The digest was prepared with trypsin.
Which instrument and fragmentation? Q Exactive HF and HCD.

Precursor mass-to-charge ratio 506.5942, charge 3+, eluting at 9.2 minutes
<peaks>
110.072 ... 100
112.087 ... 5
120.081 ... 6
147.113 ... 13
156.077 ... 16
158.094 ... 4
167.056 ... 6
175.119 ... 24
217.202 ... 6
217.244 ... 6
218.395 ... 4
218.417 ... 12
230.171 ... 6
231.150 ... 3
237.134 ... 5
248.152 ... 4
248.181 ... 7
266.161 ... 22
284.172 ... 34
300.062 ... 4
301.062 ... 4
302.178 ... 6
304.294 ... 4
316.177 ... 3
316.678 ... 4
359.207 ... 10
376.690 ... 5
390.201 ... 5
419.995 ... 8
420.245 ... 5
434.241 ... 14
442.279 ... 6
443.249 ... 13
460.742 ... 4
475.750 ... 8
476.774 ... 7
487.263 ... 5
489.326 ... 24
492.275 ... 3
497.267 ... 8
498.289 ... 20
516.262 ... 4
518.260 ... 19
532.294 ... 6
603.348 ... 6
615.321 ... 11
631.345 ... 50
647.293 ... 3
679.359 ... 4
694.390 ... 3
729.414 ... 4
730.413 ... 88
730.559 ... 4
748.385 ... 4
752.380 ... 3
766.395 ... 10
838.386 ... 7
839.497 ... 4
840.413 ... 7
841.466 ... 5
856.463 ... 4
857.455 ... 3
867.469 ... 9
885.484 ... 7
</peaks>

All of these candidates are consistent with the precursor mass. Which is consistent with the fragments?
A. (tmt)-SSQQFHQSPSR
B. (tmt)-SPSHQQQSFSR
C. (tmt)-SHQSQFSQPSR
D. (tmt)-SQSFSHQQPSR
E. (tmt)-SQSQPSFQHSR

Final answer: D, (tmt)-SQSFSHQQPSR.

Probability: 99%
Annotated peaks:
mz,ion
110.072,imm(H)
175.119,y1
615.321,y5
766.395,b5
359.207,y3
230.171,whole tag
120.081,imm(F)
532.294,b3
376.690,y6 2+
487.263,y4
112.087,imm(R-NH3)
748.385,b5-H2O
679.359,b4
516.262,b7 2+
158.094,y1-NH3
752.380,y6